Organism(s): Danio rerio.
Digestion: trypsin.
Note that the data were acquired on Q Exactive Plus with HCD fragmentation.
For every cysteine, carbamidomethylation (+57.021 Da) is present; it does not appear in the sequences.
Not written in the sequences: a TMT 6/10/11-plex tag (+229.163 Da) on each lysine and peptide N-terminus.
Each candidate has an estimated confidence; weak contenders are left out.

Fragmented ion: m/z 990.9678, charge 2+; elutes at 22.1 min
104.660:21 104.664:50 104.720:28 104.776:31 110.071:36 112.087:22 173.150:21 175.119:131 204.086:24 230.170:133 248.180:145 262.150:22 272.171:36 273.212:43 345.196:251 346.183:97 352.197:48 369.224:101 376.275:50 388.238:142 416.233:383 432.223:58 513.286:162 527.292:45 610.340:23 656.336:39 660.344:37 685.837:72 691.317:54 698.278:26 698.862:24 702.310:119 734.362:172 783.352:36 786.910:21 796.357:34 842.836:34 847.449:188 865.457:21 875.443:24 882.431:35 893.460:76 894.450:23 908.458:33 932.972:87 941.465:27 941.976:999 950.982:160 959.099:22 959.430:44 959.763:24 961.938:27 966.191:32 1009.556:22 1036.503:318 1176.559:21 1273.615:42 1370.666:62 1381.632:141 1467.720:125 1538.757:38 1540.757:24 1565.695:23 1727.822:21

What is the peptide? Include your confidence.
1. DAPPPAS[+79.9663]PGPEESAPPR, high, 99%

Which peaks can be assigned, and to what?
175.12,y1
272.17,y2
369.22,y3
527.29,y5
656.34,y6
882.43,y8
1036.50,y10
1565.70,y15
783.35,y15 2+
345.20,b1
416.23,b2
513.29,b3
610.34,b4
352.20,y3-NH3
1176.56,y12-H3PO4
1273.62,y13-H3PO4
1370.67,y14-H3PO4
685.84,y14-H3PO4 2+
1467.72,y15-H3PO4
734.36,y15-H3PO4 2+
1538.76,y16-H3PO4
847.45,b7-H3PO4
388.24,a2
941.98,parent-H3PO4 2+
112.09,imm R-NH3
230.17,intact tag

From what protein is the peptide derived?
Transcription factor ETV6 isoform X1 (etv6, A0AC58J558), residues 238 to 254.

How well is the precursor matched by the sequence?
A theoretical m/z of 990.9669 puts the error at +0.9 ppm.

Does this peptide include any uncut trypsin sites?
None were missed.